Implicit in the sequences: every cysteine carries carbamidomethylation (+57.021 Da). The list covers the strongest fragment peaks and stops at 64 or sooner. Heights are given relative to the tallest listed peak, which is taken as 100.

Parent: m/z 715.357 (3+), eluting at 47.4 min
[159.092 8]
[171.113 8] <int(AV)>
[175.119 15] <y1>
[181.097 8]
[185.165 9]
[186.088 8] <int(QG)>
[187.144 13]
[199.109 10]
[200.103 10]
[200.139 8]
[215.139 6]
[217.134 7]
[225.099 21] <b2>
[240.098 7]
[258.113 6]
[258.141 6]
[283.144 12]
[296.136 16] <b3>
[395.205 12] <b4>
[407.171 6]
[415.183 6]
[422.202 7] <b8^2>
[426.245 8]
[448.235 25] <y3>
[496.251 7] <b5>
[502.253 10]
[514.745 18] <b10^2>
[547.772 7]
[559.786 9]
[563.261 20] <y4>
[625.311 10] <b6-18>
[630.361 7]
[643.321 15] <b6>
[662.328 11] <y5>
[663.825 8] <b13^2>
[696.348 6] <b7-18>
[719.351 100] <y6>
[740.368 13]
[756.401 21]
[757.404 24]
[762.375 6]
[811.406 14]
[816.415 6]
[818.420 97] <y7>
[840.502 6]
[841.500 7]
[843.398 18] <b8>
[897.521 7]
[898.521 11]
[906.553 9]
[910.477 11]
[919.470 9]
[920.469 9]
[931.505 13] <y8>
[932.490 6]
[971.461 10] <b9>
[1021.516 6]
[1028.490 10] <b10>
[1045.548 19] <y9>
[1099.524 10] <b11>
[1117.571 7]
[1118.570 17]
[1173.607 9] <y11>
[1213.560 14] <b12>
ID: SHAVTFAEQGANIVGVDICR (confidence 0.99)
Molecular formula: C91H146N28O30S
Calculated monoisotopic mass: 2143.0480 Da
Share of listed intensity explained: 59%
Bond coverage: 16 of 19
Taxon: Frankia alni
Measured neutral mass: 2143.049 Da
Residues whose order the peaks leave open: S1-H2, A7-E8, I18-C19

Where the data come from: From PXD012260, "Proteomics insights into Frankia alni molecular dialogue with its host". Material from Frankia alni ACN14a was analysed. Digest: trypsin. The instrument was Q Exactive.